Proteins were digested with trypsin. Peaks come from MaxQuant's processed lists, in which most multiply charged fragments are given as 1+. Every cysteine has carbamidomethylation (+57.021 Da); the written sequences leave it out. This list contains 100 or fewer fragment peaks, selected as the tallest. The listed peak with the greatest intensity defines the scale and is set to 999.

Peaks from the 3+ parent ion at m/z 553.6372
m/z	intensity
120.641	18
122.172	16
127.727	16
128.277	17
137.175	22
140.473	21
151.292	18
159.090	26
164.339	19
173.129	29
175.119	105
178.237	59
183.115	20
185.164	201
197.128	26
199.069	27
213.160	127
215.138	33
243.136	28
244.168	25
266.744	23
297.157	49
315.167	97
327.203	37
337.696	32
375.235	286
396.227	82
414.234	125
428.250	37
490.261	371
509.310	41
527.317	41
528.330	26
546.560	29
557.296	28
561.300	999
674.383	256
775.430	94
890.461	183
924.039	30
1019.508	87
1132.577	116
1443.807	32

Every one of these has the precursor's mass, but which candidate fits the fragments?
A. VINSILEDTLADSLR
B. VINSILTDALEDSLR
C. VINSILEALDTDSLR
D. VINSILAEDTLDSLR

A, VINSILEDTLADSLR.

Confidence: 99%
Fragment ions:
y1+: 175.119
y3+: 375.235
y4+: 490.261
y5+: 561.300
y6+: 674.383
y6++: 337.696
y7+: 775.430
y8+: 890.461
y9+: 1019.508
y10+: 1132.577
b2+: 213.160
b3+: 327.203
b4+: 414.234
b5+: 527.317
b4-H2O+: 396.227
b5-H2O+: 509.310
a2+: 185.164
int. TL-H2O: 197.128
int. TL: 215.138
int. INS-H2O: 297.157
int. INS: 315.167
int. INSI: 428.250